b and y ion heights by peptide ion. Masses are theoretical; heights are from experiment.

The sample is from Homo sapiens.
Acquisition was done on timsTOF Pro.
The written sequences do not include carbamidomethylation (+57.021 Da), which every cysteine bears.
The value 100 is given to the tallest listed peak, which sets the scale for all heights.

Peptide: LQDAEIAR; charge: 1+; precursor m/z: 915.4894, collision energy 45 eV
357.177	24	b3
359.240	39	y3
557.257	53	b5
559.320	100	y5
674.347	40	y6

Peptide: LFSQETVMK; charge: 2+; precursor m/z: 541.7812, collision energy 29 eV
278.153	85	y2
348.192	14	b3
377.222	49	y3
478.269	32	y4
607.312	29	y5
735.371	92	y6
822.403	100	y7
969.471	15	y8

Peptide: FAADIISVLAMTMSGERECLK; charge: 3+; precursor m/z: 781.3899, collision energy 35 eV
219.113	37	b2
290.150	8	b3
405.177	55	b4
420.228	71	y3
518.261	62	b5
549.270	42	y4
605.781	36	y10²⁺
631.345	11	b6
671.302	53	y11²⁺
705.371	9	y5
706.820	52	y12²⁺
812.896	40	y14²⁺
817.445	39	b8
834.414	22	y6
856.412	79	y15²⁺
891.435	18	y7
912.954	100	y16²⁺
969.496	35	y17²⁺
978.467	47	y8
1027.010	46	y18²⁺
1062.529	61	y19²⁺
1098.047	28	y20²⁺
1098.529	64	b20²⁺
1109.508	29	y9
1210.555	45	y10
1341.596	10	y11
1412.633	8	y12

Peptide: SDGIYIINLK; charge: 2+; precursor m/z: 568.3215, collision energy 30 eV
203.066	3	b2
260.088	22	b3
373.172	10	b4
374.240	46	y3
487.324	18	y4
536.235	3	b5
600.408	44	y5
763.471	100	y6
876.555	20	y7
933.577	20	y8
1048.604	3	y9

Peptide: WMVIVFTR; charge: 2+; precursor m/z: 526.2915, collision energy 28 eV
318.127	63	b2
417.195	62	b3
423.235	28	y3
522.303	92	y4
635.388	58	y5
734.456	100	y6
865.496	28	y7

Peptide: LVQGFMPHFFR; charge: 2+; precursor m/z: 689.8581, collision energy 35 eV
213.160	59	b2
322.187	32	y2
341.218	66	b3
398.240	15	b4
469.256	36	y3
545.308	28	b5
606.315	31	y4
703.367	100	y5
834.408	31	y6
910.460	31	b8
981.476	32	y7
1038.498	38	y8
1166.556	39	y9
1265.625	21	y10

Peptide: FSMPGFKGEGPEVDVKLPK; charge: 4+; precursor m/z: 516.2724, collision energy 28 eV
235.108	30	b2
357.250	48	y3
399.758	82	y7²⁺
634.348	41	y12²⁺
698.396	65	y13²⁺
771.930	100	y14²⁺
798.508	74	y7
848.967	85	y16²⁺
927.551	95	y8
1395.784	32	y13

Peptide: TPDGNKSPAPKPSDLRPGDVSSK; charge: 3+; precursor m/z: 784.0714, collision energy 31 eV
420.245	57	y4
547.285	100	b11²⁺
868.416	51	b9
1019.040	78	y20²⁺
1257.643	13	y12

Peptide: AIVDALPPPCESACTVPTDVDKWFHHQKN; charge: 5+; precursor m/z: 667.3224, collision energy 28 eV
261.156	57	y2
399.224	51	b4
470.261	75	b5
526.273	35	y4
562.791	76	y8²⁺
583.345	67	b6
680.398	67	b7
727.352	60	y11²⁺
826.402	100	y13²⁺
874.503	37	b9
926.460	30	y15²⁺
1163.577	24	b11

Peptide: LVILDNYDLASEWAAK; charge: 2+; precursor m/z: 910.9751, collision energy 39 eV
218.150	48	y2
326.244	30	b3
439.328	100	b4
475.266	33	y4
554.355	12	b5
604.309	44	y5
668.398	27	b6
691.341	11	y6
762.378	52	y7
990.489	68	y9
1153.552	24	y10
1267.595	43	y11
1382.622	45	y12
1495.706	20	y13
1608.790	24	y14